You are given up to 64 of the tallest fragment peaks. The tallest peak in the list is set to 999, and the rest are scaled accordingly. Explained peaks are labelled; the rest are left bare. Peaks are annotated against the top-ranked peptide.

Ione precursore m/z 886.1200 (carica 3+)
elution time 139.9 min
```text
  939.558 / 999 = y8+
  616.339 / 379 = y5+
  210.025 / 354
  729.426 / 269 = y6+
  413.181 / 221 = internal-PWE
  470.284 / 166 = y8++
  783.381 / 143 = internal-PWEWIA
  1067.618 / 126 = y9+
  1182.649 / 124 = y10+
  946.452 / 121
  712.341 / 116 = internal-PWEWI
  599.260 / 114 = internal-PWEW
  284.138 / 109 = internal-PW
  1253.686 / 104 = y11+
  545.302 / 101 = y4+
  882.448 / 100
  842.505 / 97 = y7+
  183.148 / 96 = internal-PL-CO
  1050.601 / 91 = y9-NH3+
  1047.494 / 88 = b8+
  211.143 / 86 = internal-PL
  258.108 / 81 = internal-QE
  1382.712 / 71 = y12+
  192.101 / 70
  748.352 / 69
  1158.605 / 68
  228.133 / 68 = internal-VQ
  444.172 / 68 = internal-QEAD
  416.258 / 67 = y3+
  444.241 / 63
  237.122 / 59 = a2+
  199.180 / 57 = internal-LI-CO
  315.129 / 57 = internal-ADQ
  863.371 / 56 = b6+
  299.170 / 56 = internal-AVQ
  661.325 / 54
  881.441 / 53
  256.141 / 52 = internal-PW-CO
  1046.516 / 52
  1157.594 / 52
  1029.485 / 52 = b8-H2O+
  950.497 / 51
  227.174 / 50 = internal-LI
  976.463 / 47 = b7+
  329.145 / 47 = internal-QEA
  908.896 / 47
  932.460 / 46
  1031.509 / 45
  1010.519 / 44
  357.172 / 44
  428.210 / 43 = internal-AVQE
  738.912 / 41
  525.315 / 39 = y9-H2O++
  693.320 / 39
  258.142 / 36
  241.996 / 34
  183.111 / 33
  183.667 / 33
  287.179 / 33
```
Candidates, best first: {"YTPWEWIAVQEADQPLIAEQIR": "99%"}
Mods: none; Precursor mass error: +1.8 ppm; Explained intensity: 74%; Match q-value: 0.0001; Neutral mass: 2655.338 Da; Order not shown by the fragments: Y1-W6, V9-Q10, Q20-R22

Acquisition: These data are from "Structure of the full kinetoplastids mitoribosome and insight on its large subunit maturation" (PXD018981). The study's record names Leishmania tarentolae and Trypanosoma cruzi cruzi. Protein digestion was performed with trypsin. The mass spectrometer used for acquisition was Q Exactive.